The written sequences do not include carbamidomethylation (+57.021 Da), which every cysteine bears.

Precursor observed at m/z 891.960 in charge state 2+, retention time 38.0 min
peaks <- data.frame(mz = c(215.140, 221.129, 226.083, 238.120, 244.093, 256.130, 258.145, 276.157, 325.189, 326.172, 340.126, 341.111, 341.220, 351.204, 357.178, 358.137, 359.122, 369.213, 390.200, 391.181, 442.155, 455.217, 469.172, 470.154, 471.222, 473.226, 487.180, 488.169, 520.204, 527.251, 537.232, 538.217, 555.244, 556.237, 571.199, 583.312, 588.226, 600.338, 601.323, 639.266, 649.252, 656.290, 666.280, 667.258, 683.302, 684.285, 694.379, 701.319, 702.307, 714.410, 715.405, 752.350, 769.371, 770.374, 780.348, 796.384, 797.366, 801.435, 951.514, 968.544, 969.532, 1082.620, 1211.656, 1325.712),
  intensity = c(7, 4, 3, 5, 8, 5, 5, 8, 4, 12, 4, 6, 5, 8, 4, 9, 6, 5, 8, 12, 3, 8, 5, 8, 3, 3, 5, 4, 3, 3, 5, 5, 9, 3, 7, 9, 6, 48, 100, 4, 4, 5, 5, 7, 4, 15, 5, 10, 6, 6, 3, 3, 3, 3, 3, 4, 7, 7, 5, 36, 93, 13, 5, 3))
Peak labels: 276.157 y2; 391.181 y3; 601.323 y5; 714.410 y6; 801.435 y7; 969.532 y9; 1082.620 y10; 1211.656 y11; 1325.712 y12; 215.140 b2; 701.319 b6; 258.145 y2-H2O; 583.312 y5-H2O; 951.514 y9-H2O; 326.172 b3-H2O; 555.244 b5-NH3; 683.302 b6-H2O; 684.285 b6-NH3; 796.384 b7-H2O; 797.366 b7-NH3; 226.083 internal EN-H2O; 238.120 internal PAS-H2O; 244.093 internal EN; 256.130 internal PAS; 340.126 internal ENN-H2O; 357.178 internal NEI; 358.137 internal ENN; 369.213 internal IPAS; 455.217 internal PIN(deam)E; 471.222 internal NNEI; 487.180 internal ENNE
Candidate: LTENNEIPASIPIN(deam)EK
Estimated probability: 0.90
Theoretical neutral mass: 1781.9047 Da
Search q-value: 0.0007
Order taken from the database: L1-T2, E3-N4, P8-A9, P12-I13, E15-K16

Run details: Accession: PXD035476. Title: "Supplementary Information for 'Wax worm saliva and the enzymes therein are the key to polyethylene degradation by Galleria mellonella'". Organism(s): Galleria mellonella. The sample: material: saliva; time: larva; medium: beeswax. Digestion: trypsin. The instrument in this experiment was Q Exactive HF.